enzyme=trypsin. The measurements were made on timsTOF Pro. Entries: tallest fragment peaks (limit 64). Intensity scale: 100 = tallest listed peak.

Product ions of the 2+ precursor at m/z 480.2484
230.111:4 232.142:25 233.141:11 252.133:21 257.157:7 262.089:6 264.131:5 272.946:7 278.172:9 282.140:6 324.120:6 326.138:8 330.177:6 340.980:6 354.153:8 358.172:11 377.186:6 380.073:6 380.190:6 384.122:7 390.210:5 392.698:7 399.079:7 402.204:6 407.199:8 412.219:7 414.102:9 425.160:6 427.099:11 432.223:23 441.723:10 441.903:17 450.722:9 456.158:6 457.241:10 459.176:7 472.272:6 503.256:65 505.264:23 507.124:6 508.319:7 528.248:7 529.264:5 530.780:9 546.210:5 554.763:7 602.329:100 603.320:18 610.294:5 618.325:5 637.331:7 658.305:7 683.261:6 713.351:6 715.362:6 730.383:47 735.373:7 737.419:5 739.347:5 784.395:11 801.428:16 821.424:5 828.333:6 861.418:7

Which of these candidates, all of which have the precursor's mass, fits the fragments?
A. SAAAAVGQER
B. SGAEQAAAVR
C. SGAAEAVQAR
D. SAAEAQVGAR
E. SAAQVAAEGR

It's E: SAAQVAAEGR. The b and y ions that match come to 5 for A, 0 for B, 0 for C, 3 for D and 10 for E.

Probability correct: 99%
Peak assignments: b3 at 230.11, y2 at 232.14, y5(2+) at 252.13, a4 at 330.18, b4 at 358.17, y8-NH3(2+) at 392.70, y4 at 432.22, b5 at 457.24, y5 at 503.26, y6 at 602.33, y7-NH3 at 713.35, y7 at 730.38, y8-NH3 at 784.40, y8 at 801.43